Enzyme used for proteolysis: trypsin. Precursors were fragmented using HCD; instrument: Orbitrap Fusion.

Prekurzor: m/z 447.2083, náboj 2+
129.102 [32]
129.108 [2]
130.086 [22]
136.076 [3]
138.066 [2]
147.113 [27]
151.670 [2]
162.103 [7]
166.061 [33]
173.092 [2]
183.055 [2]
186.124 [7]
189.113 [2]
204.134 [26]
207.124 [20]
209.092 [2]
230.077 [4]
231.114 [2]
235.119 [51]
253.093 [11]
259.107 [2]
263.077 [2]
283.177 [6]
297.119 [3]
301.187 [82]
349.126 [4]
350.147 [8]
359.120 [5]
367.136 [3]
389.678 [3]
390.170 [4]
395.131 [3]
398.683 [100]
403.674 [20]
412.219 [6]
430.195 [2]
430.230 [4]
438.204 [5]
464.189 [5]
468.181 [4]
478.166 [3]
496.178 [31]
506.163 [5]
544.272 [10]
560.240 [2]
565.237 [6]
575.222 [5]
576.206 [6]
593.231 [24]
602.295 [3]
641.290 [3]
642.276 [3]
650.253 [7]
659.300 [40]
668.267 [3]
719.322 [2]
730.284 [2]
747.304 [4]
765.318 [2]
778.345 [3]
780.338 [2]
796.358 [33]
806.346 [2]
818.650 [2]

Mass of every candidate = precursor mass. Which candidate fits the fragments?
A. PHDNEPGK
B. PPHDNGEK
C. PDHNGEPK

Option: A; peptide: PHDNEPGK. Series b and y, matched ions: 14 for A, 4 for B and 9 for C.

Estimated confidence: confident, 99%
Peak identities:
  398.683 y7(2+)
  301.187 y3
  235.119 b2
  659.300 y6
  796.358 y7
  129.102 y1-18
  496.178 internal HDNE
  147.113 y1
  204.134 y2
  593.231 b5
  130.086 y1-17
  207.124 a2
  253.093 internal HD
  544.272 y5
  350.147 b3
  186.124 y2-18
  576.206 b5-17
  412.219 y4-18
  283.177 y3-18
  565.237 a5
  575.222 b5-18
  464.189 b4
  438.204 precursor-18(2+)
  359.120 internal DNE
  230.077 internal DN
  430.230 y4
  390.170 y7-17(2+)
  747.304 b7
  389.678 y7-18(2+)
  297.119 b5(2+)
  778.345 y7-18
  642.276 y6-17
  367.136 internal HDN
  641.290 y6-18
  730.284 b7-17